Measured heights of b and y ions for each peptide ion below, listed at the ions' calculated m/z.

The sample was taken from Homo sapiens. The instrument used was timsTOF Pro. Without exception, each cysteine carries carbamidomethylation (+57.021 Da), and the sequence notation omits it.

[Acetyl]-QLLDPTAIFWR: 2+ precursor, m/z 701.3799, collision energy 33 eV
512.271 89 b4
609.324 100 b5
692.388 57 y5
710.372 36 b6
793.436 54 y6
1005.515 56 y8
1118.599 64 y9
1231.683 53 y10

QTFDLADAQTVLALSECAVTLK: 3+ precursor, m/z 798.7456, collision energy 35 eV
260.197 28 y2
361.245 53 y3
460.313 58 y4
510.773 51 y9++
546.292 45 y10++
602.834 50 y11++
605.293 41 b5
652.368 22 y12++
676.330 5 b6
691.381 100 y6
791.357 53 b7
820.423 55 y7
862.394 25 b8
907.455 32 y8
990.453 30 b9
1020.539 29 y9
1091.500 24 b10
1091.577 57 y10
1204.661 15 y11
1303.653 21 b12
1303.729 51 y12
1374.690 10 b13

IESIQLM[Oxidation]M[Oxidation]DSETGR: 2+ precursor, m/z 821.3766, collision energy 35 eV
330.166 63 b3
443.250 71 b4
549.263 100 y5
571.309 40 b5
664.290 29 y6
684.393 20 b6
811.325 49 y7
831.428 63 b7
958.360 59 y8
1071.445 56 y9
1199.503 58 y10
1309.565 51 b11
1399.619 20 y12

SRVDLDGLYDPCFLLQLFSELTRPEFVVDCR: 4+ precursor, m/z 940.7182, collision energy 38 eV
428.730 65 b8++
571.320 56 b5
589.293 48 y9++
639.817 62 y10++
648.313 20 y5
696.317 41 b12++
743.368 25 b7
804.396 29 y13++
826.393 41 b14++
856.452 84 b8
877.930 49 y14++
882.935 100 b15++
934.472 28 y15++
998.501 22 y16++
1019.516 34 b9
1021.477 22 y8
1055.043 28 y17++
1111.586 52 y18++
1134.543 28 b10
1313.661 27 y21++
1391.626 17 b12

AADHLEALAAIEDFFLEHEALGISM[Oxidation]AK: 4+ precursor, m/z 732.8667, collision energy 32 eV
411.211 55 b8++
482.248 100 b10++
657.840 85 y12++
708.331 65 b7
862.422 68 y15++
864.436 85 b16++
892.452 76 b9
926.943 68 y16++
963.489 31 b10